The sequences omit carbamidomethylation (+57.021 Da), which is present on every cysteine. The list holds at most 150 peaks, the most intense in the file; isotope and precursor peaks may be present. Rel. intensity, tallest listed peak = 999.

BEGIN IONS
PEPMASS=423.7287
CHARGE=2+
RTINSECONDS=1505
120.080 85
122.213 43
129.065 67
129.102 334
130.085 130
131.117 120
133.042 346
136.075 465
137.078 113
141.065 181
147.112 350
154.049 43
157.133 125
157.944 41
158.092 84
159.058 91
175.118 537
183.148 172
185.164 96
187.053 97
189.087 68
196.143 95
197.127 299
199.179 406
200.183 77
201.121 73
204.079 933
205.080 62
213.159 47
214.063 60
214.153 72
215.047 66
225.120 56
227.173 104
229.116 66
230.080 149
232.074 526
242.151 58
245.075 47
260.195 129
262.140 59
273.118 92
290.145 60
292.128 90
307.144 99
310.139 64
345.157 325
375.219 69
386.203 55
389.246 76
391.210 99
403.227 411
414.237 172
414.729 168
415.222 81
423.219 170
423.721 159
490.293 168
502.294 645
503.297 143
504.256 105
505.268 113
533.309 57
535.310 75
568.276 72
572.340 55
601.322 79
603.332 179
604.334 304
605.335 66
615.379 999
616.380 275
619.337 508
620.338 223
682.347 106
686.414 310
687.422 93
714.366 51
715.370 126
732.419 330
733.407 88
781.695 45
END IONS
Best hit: CALVIDR (99%)
Formula: C35H63N11O11S
Explained intensity: 43%
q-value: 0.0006
Observed mass: 845.443 Da
Order not fixed by the main ion series: none
Assigned peaks: a1 133.042, y1-NH3 158.092, y1 175.118, internal-LV-CO 185.164, internal-ID-CO 201.121, a2 204.079, a2 iso1 205.080, internal-LV 213.159, b2-H2O 214.063, internal-ID 229.116, b2 232.074, y2-NH3 273.118, y2 290.145, b3 345.157, y3-NH3 386.203, y3 403.227, y4 502.294, y4 iso1 503.297, y5 615.379, y5 iso1 616.380, y6 686.414, y6 iso1 687.422

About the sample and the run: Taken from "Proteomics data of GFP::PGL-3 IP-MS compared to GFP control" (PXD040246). Species: Caenorhabditis elegans. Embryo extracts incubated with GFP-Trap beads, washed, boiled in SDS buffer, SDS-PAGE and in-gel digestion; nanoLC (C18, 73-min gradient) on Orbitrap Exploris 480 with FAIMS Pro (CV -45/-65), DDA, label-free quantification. Sample details: material: embryos; treatment: heat stress (26 °C); extract: GFP-Trap immunoprecipitation. Digestion: trypsin. Note that the data were acquired on Orbitrap Exploris 480 with HCD fragmentation.